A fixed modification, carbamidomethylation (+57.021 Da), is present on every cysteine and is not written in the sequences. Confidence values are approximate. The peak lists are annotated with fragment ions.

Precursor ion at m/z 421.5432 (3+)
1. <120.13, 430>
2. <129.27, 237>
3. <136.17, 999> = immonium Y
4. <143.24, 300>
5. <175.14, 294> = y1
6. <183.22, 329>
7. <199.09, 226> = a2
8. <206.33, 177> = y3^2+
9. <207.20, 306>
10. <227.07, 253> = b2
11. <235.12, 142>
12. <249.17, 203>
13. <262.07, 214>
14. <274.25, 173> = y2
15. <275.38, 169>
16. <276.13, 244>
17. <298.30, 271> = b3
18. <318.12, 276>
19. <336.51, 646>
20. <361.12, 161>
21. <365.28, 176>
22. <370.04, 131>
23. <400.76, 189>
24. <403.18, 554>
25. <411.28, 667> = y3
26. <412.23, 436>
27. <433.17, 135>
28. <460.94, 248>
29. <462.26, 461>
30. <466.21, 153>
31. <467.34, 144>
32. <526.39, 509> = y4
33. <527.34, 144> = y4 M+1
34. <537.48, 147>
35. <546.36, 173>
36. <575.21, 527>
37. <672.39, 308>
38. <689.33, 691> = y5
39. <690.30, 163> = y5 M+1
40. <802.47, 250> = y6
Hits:
  PEAYIYDHVR: almost certain, 99%
Modified residues: none | Mass error: -1.1 ppm | Share of listed intensity explained: 39% | Cleavages seen: 8 of 9 | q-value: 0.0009

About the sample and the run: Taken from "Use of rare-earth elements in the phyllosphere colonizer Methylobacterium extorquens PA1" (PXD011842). The sample comes from Methylorubrum extorquens PA1. Conditions of this sample: strain: PA1; material: bacterial cells; setting: in planta (Arabidopsis thaliana phyllosphere). Digestion of the proteins employed trypsin. Setup: Orbitrap Fusion, HCD. Fragments were measured at unit resolution, so match them within 0.5 m/z.